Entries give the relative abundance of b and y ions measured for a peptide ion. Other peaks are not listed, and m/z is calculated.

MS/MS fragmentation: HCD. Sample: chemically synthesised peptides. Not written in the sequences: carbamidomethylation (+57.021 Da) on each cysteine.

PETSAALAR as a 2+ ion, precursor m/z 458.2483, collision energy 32
175.119,120 y1
227.103,450 b2
246.156,30 y2
328.150,90 b3
359.240,40 y3
430.277,120 y4
501.314,90 y5
588.346,330 y6
689.394,999 y7
818.437,509 y8

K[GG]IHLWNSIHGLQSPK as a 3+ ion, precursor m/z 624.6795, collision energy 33
147.113,719 y1
244.166,789 y2
331.198,210 y3
356.229,250 b2
383.714,919 y7^2+
440.256,90 y8^2+
493.288,170 b3
497.267,220 b7^2+
572.340,170 y5
622.338,150 b9^2+
629.362,819 y6
633.833,170 y11^2+
650.849,260 b10^2+
690.375,330 y12^2+
707.391,190 b11^2+
758.905,569 y13^2+
766.421,999 y7
771.420,300 b12^2+
792.452,210 b5
814.936,280 b13^2+
815.447,240 y14^2+
879.505,270 y8
993.526,380 b7
1106.611,350 b8
1266.659,140 y11

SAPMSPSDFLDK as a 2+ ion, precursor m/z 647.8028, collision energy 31
147.113,40 y1
159.076,70 b2
256.129,70 b3
262.140,90 y2
375.224,40 y3
411.206,40 y7^2+
454.722,30 y8^2+
474.202,10 b5
522.292,120 y4
568.768,939 y10^2+
637.319,30 y5
724.351,60 y6
821.404,649 y7
908.436,999 y8
1039.476,350 y9
1136.529,170 y10

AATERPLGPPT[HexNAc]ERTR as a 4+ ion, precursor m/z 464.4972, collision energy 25
143.081,70 b2
481.749,20 y6^2+
494.939,30 y11^3+
530.275,20 y7^2+
537.953,100 y12^3+
558.786,30 y8^2+
571.636,999 y13^3+
595.315,300 y14^3+
663.854,20 y10^2+

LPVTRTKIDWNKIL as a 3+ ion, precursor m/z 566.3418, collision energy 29
132.102,140 y1
211.144,123 b2
245.186,175 y2
373.281,35 y3
398.756,105 b7^2+
455.298,105 b8^2+
487.324,18 y4
512.811,105 b9^2+
565.832,35 y9^2+
605.851,18 b10^2+
662.872,105 b11^2+
673.403,88 y5
694.406,123 y11^2+
726.920,999 b12^2+
743.941,351 y12^2+
783.462,175 b13^2+
788.430,70 y6
792.467,631 y13^2+
796.504,70 b7
901.514,35 y7
1024.615,18 b9